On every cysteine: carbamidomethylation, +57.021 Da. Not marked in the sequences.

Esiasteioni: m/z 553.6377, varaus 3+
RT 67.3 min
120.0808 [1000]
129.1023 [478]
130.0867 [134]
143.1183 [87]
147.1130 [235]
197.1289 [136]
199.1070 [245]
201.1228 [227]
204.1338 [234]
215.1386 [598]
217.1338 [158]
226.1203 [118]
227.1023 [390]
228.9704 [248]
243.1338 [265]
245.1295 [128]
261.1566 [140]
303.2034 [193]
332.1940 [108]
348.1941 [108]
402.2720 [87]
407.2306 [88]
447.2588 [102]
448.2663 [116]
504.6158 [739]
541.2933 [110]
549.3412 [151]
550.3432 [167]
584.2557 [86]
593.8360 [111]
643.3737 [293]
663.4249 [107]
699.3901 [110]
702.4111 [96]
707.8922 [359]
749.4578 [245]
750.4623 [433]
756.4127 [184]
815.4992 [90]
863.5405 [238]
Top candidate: FPEVEE(+14.02)VLKEIANK - weak; else FPEVE(+14.02)EVLKEIANK - weak
Observed mass: 1657.891 Da
Explained peaks under the best match:
120.0808  imm(F)
504.6158  y13 3+
129.1023  y1-H2O
707.8922  y12 2+
643.3737  y11 2+
147.1130  y1
756.4127  y13 2+
217.1338  a2
261.1566  y2
130.0867  y1-NH3
245.1295  b2
593.8360  y10 2+
699.3901  y12-NH3 2+
332.1940  y3
702.4111  y6
815.4992  y7

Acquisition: The sample: organism: Metallosphaera javensis; material: whole cells; treatment: none (host monoculture). Peptides were generated by digestion with trypsin. Tandem mass spectra were obtained on Orbitrap Exploris 480 by means of HCD fragmentation.